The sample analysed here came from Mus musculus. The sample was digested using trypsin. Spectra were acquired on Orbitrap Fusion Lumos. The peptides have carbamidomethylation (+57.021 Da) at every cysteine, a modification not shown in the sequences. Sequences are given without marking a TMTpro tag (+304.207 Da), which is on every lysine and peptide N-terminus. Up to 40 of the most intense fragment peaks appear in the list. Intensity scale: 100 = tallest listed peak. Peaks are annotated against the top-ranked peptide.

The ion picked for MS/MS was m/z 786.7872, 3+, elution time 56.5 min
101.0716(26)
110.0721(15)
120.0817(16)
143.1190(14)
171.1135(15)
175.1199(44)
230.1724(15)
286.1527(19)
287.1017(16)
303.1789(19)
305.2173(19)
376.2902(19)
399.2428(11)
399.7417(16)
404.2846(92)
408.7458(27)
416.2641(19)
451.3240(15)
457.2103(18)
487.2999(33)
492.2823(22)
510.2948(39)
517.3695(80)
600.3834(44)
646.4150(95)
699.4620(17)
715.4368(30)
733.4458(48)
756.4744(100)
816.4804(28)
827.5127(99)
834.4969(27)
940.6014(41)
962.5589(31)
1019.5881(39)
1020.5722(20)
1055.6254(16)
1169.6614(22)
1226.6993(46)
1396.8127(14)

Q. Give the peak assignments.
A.
  101.07 immonium Q
  143.12 int. GL-CO
  171.11 int. GL
  175.12 y1
  286.15 y2-NH3
  287.10 int. GND
  303.18 y2
  305.22 cleaved tag
  376.29 a1
  399.24 y3-NH3
  404.28 b1
  416.26 y3
  487.30 y4
  517.37 b2
  600.38 y5
  646.42 b3
  699.46 y6
  715.44 b4-H2O
  733.45 b4
  756.47 y7
  816.48 b5-H2O
  827.51 y8
  834.50 b5
  940.60 y9
  962.56 b6
  1019.59 b7
  1055.63 y10
  1169.66 y11
  1226.70 y12
  1396.81 y14

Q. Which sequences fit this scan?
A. VIESTQGLGNDLAGVLALQR
Conf.: 99%